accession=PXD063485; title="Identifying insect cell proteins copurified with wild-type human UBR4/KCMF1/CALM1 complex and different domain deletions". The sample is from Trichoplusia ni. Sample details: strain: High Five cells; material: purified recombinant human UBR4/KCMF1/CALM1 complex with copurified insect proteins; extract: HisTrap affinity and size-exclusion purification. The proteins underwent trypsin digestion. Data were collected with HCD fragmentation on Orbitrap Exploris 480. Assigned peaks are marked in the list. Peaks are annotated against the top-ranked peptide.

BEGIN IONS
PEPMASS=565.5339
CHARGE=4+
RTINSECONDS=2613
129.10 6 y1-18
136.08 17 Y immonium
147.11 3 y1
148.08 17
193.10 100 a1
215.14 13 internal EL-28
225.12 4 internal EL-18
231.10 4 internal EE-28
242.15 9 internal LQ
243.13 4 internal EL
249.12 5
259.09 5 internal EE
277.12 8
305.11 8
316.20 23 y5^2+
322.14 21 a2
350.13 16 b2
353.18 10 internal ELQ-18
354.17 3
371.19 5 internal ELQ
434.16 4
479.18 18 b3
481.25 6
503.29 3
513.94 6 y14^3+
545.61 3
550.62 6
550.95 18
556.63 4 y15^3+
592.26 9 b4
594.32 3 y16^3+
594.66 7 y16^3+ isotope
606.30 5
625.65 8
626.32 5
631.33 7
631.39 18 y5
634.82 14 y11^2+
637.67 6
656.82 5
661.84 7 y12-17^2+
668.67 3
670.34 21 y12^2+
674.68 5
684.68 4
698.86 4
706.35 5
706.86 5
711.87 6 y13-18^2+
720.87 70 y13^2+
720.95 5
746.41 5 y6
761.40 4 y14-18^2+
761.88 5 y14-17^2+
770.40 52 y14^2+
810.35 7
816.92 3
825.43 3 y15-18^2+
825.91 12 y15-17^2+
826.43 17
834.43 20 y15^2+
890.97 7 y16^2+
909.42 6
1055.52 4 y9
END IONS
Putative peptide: (+57.02)-YEELQVTAGRHGDDLRNTK
Probability correct: 0.70
Lower-ranked matches: YE(+57.02)ELQVTAGRHGDDLRNTK (0.05)
Too few site-determining ions to place the modification firmly.
Measured neutral mass: 2258.106 Da